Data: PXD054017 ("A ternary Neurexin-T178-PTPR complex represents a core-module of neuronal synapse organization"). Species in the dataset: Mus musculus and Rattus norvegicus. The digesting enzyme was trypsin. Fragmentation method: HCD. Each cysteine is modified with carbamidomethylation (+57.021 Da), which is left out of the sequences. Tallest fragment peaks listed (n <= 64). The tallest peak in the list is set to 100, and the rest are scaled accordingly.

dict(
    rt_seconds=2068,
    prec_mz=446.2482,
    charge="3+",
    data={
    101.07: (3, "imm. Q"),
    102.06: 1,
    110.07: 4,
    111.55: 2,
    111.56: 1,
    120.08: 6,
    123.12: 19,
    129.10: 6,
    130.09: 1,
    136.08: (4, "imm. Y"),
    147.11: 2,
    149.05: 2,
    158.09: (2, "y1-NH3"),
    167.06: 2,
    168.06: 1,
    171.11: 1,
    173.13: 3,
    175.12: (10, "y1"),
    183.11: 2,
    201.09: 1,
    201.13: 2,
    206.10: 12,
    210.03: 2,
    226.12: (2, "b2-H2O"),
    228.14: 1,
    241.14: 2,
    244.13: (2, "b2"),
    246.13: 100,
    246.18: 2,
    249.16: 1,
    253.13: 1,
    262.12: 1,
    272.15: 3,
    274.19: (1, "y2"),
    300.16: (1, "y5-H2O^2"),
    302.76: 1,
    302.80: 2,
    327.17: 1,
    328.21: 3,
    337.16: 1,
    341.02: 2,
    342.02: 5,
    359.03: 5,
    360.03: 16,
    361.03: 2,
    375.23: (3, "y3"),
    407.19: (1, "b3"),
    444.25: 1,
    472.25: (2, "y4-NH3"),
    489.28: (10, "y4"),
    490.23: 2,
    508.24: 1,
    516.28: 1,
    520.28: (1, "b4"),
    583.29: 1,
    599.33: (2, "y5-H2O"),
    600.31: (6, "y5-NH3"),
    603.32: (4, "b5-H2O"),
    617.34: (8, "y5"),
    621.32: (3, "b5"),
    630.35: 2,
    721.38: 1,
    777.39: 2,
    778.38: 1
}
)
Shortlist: {"DKYLTVQNTVR": "99%"}
PTMs: none
Chemical formula: C58H97N17O19
Calculated mass: 1335.7147 Da
Precursor error: +6.1 ppm
Cleavages seen: 9 of 10
Organism: Rattus norvegicus
Measured neutral mass: 1335.723 Da
Order not fixed by the main ion series: D1-K2